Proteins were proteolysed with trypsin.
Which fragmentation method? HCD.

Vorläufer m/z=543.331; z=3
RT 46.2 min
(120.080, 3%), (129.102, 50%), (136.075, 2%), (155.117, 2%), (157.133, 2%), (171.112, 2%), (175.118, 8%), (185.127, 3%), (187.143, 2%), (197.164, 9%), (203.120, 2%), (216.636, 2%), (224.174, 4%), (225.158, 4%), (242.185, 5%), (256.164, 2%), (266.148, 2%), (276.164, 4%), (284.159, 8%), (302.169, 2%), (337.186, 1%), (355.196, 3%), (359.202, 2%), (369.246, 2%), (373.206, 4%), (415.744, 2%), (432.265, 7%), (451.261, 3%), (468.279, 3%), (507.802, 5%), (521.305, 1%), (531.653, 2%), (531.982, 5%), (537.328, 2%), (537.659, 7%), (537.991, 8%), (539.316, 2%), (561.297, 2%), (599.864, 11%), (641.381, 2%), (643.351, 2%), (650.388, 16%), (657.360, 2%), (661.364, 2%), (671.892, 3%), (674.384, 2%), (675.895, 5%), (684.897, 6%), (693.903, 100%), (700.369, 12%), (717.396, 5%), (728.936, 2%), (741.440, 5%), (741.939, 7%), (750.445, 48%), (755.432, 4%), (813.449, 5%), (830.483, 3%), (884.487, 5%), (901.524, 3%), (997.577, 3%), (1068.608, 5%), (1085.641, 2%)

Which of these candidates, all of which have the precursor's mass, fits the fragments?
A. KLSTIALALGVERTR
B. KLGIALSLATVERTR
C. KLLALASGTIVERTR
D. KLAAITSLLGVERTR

A, i.e. KLSTIALALGVERTR. How many b and y ions match? 17 for A, 7 for B, 7 for C and 11 for D.

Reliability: near certain, 99%
Assigned peaks: y1 (175.118); y2 (276.164); y3 (432.265); y3++ (216.636); y6 (717.396); y6++ (359.202); y7 (830.483); y7++ (415.744); y8 (901.524); y8++ (451.261); y9++ (507.802); y10 (1085.641); y11++ (599.864); y12++ (650.388); y13++ (693.903); y14++ (750.445); b2 (242.185); y5-NH3 (643.351); y6-NH3 (700.369); y7-NH3 (813.449); y8-NH3 (884.487); y9-NH3 (997.577); y10-NH3 (1068.608); y12-H2O++ (641.381); y13-H2O++ (684.897); y14-H2O++ (741.440); b2-H2O (224.174); b2-NH3 (225.158); prec-H2O+++ (537.328); prec-NH3+++ (537.659); internal IA-CO (157.133); internal LG (171.112); internal IA (185.127); internal ALA (256.164); internal LST-H2O (284.159); internal LST (302.169); internal IALA (369.246); internal STIA (373.206); prec-NH3+++ 13C (537.991); y14-H2O++ 13C (741.939)